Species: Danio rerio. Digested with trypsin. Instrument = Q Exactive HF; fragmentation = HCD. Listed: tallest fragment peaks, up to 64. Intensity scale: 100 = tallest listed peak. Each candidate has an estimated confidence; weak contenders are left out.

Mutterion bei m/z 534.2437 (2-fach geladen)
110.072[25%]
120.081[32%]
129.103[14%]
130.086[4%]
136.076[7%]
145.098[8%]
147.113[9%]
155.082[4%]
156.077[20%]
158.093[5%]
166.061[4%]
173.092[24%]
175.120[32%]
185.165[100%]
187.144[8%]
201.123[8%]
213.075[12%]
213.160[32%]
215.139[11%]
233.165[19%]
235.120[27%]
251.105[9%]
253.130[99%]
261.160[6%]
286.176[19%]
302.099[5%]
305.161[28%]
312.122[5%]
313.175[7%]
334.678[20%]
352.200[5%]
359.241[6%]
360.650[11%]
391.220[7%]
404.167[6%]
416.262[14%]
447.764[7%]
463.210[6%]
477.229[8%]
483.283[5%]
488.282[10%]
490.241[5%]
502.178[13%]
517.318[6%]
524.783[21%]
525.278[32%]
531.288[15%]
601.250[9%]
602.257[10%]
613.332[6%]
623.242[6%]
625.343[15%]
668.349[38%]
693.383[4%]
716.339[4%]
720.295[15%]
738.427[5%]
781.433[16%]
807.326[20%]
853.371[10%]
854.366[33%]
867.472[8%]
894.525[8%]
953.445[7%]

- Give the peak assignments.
  y1 = 175.120, y4 = 463.210, y5 = 623.242, y5^2 = 312.122, y6 = 720.295, y6^2 = 360.650, y7 = 807.326, y7^2 = 404.167, b2 = 261.160, y1-17 = 158.093, a2 = 233.165, imm. F = 120.081

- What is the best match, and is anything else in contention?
  FISPC(+57.02)GAC(+57.02)R
Confidence: near certain, 99%
Probably co-isolated: TALIHDGLAR, charge 2, m/z 533.80; its peaks: b2 = 173.092, b3 = 286.176, y3 = 359.241, y4 = 416.262, y5 = 531.288, y6 = 668.349, y7 = 781.433